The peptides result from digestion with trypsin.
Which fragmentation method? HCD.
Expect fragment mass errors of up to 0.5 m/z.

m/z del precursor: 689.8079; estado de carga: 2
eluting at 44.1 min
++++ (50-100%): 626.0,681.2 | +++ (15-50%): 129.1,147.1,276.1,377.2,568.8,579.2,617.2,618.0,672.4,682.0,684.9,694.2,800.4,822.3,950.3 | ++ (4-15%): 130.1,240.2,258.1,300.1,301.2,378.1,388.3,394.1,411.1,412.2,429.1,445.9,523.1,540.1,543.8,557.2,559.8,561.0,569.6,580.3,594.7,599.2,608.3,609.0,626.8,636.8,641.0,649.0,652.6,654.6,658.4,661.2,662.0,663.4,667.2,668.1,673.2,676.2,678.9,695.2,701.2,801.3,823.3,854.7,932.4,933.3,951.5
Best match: GANGEQKDSDTEK
Confidence: 0.99
Not ruled out: none
Mods: none
Elemental formula: C53H87N17O26
Error: +0.3 ppm
Intensity explained: 57%
Protein match: Ankyrin repeat domain-containing protein 11 (Ankrd11, E9Q4F7)
Residues: 65-77
Taxon: Mus musculus
Measured neutral mass: 1377.601 Da
Peptide ends: one end was not made by the enzyme
Residues the ladder does not order: S9-D10
Labelled peaks: 147.1: y1, 276.1: y2, 377.2: y3, 579.2: y5, 694.2: y6, 822.3: y7, 950.3: y8, 568.8: y10^2, 626.0: y11^2, 661.2: y12^2, 300.1: b4, 429.1: b5, 557.2: b6, 800.4: b8, 258.1: y2-H2O, 676.2: y6-H2O, 932.4: y8-H2O, 559.8: y10-H2O^2, 411.1: b5-H2O, 540.1: b6-NH3, 129.1: b2 or y1-H2O, 412.2: b5-NH3 or y7^2, 681.2: precursor-H2O^2, 378.1: y3+i, 580.3: y5+i, 695.2: y6+i, 801.3: b8+i, 951.5: y8+i